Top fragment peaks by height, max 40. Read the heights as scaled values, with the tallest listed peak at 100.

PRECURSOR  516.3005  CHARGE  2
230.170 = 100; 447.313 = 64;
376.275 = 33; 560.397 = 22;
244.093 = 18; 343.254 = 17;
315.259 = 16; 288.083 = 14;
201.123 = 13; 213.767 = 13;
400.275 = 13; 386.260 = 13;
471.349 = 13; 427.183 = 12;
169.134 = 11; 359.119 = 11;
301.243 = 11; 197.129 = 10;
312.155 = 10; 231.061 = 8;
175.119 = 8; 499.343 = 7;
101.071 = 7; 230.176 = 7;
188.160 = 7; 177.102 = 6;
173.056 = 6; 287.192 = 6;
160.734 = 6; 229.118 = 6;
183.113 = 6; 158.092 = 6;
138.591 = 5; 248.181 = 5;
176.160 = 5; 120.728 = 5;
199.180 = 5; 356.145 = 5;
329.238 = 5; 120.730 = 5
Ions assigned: 376.275 (y1 +K(tmt)), 447.313 (y2 +A), 560.397 (y3 +I), 244.093 (b3 +AGD), 359.119 (b4 +D), 101.071 (a2), 288.083 (int(GDD)), 230.170 (tag ion)
Suggested sequence: AGDDLIAK(tmt)
Estimated confidence: confident, 99%
Mods: a TMT 6/10/11-plex tag on K8
Formula: C42[13C]4H79N10[15N]O15
Calculated monoisotopic mass: 1030.5862 Da
Cleavages seen: 5 of 7
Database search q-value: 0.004
Species: Drosophila melanogaster

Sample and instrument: organism=Drosophila melanogaster. Recorded for this sample: material: whole embryos; time: 3-5 h after egg laying (post-MZT); extract: iPOND streptavidin pull-down of EdU-labelled nascent chromatin; multiplexed conditions: EdU pulse and thymidine chase replicates. The enzyme used for digestion was trypsin. MS2 fragmentation method: HCD.